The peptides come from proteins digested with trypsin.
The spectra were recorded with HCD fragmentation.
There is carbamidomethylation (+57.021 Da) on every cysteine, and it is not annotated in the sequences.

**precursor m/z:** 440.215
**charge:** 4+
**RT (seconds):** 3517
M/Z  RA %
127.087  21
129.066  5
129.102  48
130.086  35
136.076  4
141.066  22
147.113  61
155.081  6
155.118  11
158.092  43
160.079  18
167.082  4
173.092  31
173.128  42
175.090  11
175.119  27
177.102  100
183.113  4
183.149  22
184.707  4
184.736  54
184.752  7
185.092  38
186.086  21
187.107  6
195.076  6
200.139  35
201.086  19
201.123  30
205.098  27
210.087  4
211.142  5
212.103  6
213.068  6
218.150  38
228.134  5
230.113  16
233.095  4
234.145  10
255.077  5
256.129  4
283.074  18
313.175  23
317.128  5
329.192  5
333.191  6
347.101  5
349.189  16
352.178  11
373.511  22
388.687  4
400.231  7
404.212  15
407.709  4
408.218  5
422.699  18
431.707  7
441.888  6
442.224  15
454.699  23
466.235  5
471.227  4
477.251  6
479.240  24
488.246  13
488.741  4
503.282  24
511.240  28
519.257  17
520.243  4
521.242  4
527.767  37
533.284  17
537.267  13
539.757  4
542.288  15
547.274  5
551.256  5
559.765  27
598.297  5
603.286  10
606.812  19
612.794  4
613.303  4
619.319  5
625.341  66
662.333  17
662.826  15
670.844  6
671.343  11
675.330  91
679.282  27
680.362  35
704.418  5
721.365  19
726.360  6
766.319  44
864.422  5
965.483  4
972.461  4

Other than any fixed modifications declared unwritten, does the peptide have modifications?
No, there is none to report.

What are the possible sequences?
  NAMTQEAIREHQMAK 0.99

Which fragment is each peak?
147.113,y1
218.150,y2
349.189,y3
477.251,y4
542.288,y9²⁺
606.812,y10²⁺
670.844,y11²⁺
721.365,y12²⁺
186.086,b2
317.128,b3
129.102,y1-H2O
130.086,y1-NH3
200.139,y2-H2O
201.123,y2-NH3
533.284,y9-H2O²⁺
598.297,y10-NH3²⁺
662.333,y11-NH3²⁺
158.092,a2

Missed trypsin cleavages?
Missed cleavage count: 1; located after R9.

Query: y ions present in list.
y1, y2, y3, y4, y9, y10, y11 and y12.